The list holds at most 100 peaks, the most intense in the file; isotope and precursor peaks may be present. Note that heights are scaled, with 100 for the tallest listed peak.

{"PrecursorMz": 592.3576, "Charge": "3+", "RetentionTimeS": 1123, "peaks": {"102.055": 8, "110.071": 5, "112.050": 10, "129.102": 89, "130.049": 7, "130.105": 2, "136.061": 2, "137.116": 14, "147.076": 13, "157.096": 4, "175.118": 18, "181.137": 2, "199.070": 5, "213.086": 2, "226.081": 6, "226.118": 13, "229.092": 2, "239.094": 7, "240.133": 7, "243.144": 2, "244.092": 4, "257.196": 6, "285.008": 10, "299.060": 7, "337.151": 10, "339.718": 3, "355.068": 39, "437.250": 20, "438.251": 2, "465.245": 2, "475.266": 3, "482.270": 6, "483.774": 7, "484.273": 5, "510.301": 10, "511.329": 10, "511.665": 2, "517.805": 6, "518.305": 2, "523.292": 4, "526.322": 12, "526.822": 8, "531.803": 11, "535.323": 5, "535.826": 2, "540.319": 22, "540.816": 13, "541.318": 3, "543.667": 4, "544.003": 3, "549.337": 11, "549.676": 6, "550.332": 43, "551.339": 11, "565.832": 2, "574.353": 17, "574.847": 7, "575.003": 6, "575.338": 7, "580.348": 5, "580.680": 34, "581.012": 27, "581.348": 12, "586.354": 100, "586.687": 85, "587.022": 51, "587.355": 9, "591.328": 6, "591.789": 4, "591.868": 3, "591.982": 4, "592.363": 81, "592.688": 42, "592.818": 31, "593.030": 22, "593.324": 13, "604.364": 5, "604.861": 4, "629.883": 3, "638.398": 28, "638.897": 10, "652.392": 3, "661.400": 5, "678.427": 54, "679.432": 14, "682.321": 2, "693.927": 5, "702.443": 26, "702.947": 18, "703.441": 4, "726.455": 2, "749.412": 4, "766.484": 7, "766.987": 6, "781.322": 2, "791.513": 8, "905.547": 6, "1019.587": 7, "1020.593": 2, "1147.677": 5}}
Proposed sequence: ENKKKKNNIKLYVR [confident]
Molecular formula: C79H139N25O21
Calculated mass: 1774.0577 Da
Neutral mass: 1774.051 Da
Identified fragments:
* 175.118 = y1
* 437.250 = y3
* 550.332 = y4
* 678.427 = y5
* 339.718 = y5(2+)
* 791.513 = y6
* 905.547 = y7
* 1019.587 = y8
* 510.301 = y8(2+)
* 1147.677 = y9
* 574.353 = y9(2+)
* 638.398 = y10(2+)
* 702.443 = y11(2+)
* 766.484 = y12(2+)
* 511.329 = y12(3+)
* 244.092 = b2
* 661.400 = y5-NH3
* 565.832 = y9-NH3(2+)
* 629.883 = y10-NH3(2+)
* 693.927 = y11-NH3(2+)
* 226.081 = b2-H2O
* 482.270 = b4-H2O
* 483.774 = b8-H2O(2+)
* 540.319 = b9-H2O(2+)
* 604.364 = b10-H2O(2+)
* 102.055 = a1
* 586.354 = parent-H2O(3+)
* 229.092 = int. NN
* 243.144 = int. NK
* 257.196 = int. KK
* 438.251 = y3 M+1
* 484.273 = b8-H2O(2+) M+1
* 511.665 = y12(3+) M+1
* 540.816 = b9-H2O(2+) M+1
* 541.318 = b9-H2O(2+) M+2
* 551.339 = y4 M+1
* 586.687 = parent-H2O(3+) M+1
* 587.022 = parent-H2O(3+) M+2
* 587.355 = parent-H2O(3+) M+3
* 604.861 = b10-H2O(2+) M+1
* 638.897 = y10(2+) M+1
* 679.432 = y5 M+1
* 702.947 = y11(2+) M+1
* 766.987 = y12(2+) M+1
* 1020.593 = y8 M+1

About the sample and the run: Taxonomy: Homo sapiens. Experimental condition: material: cell lysate; method: SILAC, Q Exactive; silac pair: MCF-10A vs MCF-7. Tandem mass spectra were obtained by HCD.